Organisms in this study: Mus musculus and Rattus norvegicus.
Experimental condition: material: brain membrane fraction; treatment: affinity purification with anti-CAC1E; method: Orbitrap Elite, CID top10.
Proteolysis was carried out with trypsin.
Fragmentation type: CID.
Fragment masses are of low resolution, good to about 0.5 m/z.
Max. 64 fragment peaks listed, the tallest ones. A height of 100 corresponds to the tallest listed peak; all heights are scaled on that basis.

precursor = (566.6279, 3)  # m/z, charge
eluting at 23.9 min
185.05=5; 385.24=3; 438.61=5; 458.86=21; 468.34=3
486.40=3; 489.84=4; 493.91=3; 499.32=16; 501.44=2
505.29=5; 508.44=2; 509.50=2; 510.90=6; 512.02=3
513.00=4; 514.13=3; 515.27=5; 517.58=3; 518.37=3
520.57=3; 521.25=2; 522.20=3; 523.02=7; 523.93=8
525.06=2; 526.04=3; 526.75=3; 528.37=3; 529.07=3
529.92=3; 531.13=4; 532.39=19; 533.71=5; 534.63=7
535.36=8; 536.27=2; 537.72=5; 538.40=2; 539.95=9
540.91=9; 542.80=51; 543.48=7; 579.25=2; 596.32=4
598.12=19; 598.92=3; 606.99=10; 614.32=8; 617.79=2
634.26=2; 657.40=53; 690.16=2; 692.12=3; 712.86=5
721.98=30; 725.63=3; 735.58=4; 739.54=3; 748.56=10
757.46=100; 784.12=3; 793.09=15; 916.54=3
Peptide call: LAAETQPAPNASPM[Oxidation]KR
How sure: 99%
PTMs: oxidation on M14
Theoretical neutral mass: 1696.8567 Da
Precursor error: +3.1 ppm
Backbone bonds with an ion: 8 of 15
Measured neutral mass: 1696.862 Da
Fragment assignments:
185.05=5 b2; 385.24=3 b4; 438.61=5 ?; 458.86=21 y8++; 468.34=3 ?
486.40=3 b5; 489.84=4 ?; 493.91=3 ?; 499.32=16 ?; 501.44=2 ?
505.29=5 ?; 508.44=2 ?; 509.50=2 ?; 510.90=6 ?; 512.02=3 ?
513.00=4 ?; 514.13=3 ?; 515.27=5 ?; 517.58=3 ?; 518.37=3 ?
520.57=3 ?; 521.25=2 ?; 522.20=3 ?; 523.02=7 ?; 523.93=8 ?
525.06=2 ?; 526.04=3 ?; 526.75=3 ?; 528.37=3 ?; 529.07=3 ?
529.92=3 ?; 531.13=4 ?; 532.39=19 ?; 533.71=5 ?; 534.63=7 ?
535.36=8 ?; 536.27=2 ?; 537.72=5 ?; 538.40=2 ?; 539.95=9 ?
540.91=9 ?; 542.80=51 y10++; 543.48=7 ?; 579.25=2 ?; 596.32=4 b6-H2O
598.12=19 y11-H2O++ or y11-NH3++; 598.92=3 ?; 606.99=10 y11++; 614.32=8 b6; 617.79=2 ?
634.26=2 y5; 657.40=53 y12++; 690.16=2 ?; 692.12=3 ?; 712.86=5 ?
721.98=30 y13++; 725.63=3 ?; 735.58=4 ?; 739.54=3 ?; 748.56=10 y14-H2O++
757.46=100 y14++; 784.12=3 ?; 793.09=15 y15++; 916.54=3 y8